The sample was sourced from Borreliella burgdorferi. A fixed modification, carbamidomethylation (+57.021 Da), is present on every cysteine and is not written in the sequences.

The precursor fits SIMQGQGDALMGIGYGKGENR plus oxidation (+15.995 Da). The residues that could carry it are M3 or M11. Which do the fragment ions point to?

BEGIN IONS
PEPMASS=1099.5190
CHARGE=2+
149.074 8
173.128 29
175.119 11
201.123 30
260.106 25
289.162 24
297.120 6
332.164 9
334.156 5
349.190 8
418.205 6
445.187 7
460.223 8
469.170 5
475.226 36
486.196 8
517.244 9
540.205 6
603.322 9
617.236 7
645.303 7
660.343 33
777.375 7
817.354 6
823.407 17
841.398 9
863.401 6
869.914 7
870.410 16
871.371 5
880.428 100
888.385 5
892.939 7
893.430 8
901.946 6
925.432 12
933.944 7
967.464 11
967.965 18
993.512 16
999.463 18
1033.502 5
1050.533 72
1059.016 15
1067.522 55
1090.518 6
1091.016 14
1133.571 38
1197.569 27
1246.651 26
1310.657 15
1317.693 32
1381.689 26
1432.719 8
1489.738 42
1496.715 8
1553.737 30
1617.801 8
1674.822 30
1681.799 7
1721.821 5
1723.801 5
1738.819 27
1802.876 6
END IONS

M11 accounts for y11 at 1197.569, y15 at 1553.737 and y17 at 1738.819, which M3 cannot do. The site is M11: SIMQGQGDALM(ox)GIGYGKGENR.

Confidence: 0.99
Ion assignments:
173.128,a2
175.119,y1
201.123,b2
260.106,int. MQ
289.162,y2
332.164,b3
349.190,int. YGK
418.205,y3
445.187,int. MQGQ
460.223,b4
475.226,y4
517.244,b5
603.322,y5
645.303,b6
660.343,y6
777.375,y15^2
817.354,b8
823.407,y7
841.398,y16^2
863.401,y8-17
869.914,y17^2
871.371,b9-17
880.428,y8
888.385,b9
901.946,y18-64^2
925.432,y18-17^2
933.944,y18^2
967.464,y19-64^2
967.965,y19-64^2 13C
993.512,y9
999.463,y19^2
1033.502,y10-17
1050.533,y10
1067.522,p-64^2
1090.518,p-18^2
1091.016,p-17^2
1133.571,y11-64
1197.569,y11
1246.651,y12-64
1310.657,y12
1317.693,y13-64
1381.689,y13
1432.719,y14-64
1489.738,y15-64
1496.715,y14
1553.737,y15
1617.801,y16-64
1674.822,y17-64
1681.799,y16
1723.801,b17
1738.819,y17
1802.876,y18-64